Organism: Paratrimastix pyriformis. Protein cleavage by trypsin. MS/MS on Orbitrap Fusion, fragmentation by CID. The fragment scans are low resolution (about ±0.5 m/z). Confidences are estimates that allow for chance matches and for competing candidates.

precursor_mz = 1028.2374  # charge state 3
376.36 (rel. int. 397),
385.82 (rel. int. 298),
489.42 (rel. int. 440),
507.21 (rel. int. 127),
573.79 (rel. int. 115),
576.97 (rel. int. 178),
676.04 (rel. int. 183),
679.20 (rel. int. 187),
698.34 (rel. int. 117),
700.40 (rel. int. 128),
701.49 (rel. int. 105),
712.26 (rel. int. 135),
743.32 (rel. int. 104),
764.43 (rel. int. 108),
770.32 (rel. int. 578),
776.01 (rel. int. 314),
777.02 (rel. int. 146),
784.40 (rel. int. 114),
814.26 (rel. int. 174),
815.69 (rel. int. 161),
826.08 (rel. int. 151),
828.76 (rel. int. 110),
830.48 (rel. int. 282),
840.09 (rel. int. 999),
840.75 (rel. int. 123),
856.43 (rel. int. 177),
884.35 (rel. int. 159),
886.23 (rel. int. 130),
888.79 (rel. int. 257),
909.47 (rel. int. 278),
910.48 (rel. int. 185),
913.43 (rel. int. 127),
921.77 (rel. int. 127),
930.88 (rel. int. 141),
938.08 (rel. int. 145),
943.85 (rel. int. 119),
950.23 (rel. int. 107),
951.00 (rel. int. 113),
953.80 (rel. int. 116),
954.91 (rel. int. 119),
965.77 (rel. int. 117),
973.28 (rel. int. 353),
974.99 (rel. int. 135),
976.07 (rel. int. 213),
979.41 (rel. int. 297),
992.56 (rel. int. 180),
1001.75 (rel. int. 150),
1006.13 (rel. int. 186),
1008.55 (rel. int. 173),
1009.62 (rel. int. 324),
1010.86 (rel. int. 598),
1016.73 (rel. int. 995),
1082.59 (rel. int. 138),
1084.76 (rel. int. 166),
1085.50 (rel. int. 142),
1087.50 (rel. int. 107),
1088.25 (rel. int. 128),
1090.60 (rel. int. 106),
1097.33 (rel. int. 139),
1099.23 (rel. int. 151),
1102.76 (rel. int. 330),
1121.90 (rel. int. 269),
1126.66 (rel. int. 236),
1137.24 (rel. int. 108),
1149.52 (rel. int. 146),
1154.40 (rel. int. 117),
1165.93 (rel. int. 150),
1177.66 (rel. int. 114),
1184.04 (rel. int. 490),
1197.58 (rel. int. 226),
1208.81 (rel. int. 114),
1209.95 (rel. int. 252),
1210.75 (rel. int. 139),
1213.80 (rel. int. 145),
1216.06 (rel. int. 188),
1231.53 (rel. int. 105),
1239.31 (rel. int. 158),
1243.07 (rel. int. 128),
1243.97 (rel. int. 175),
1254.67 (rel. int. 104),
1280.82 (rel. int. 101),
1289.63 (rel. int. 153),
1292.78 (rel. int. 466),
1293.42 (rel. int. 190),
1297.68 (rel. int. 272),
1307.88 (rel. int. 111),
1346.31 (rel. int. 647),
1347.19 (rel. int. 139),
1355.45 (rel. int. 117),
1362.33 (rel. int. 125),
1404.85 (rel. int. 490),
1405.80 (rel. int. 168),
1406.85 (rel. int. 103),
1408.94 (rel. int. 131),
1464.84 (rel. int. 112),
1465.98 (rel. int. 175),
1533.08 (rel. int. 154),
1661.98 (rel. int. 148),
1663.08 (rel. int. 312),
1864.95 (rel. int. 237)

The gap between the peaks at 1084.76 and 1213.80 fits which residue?
The step is 129.04; glutamate (E) has residue mass 129.04 and matches it.

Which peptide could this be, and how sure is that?
[TMT6plex]-MGIIVLLDEHAEQPVSLVTETAMK[TMT6plex]
Confidence in the match: firm, 99%

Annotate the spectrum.
840.09 b13(2+); 1404.85 y11; 489.42 y2-H2O; 376.36 y1; 776.01 b12(2+); 909.47 y6; 1121.90 y8; 888.79 b14(2+); 910.48 y6+i; 676.04 b10(2+); 856.43 b6; 1008.55 y7; 1405.80 y11+i; 1084.76 b8; 1661.98 y13; 938.08 b15(2+); 1213.80 b9; 507.21 y2; 1208.81 y9; 1307.88 y10; 743.32 b5 or y18(3+)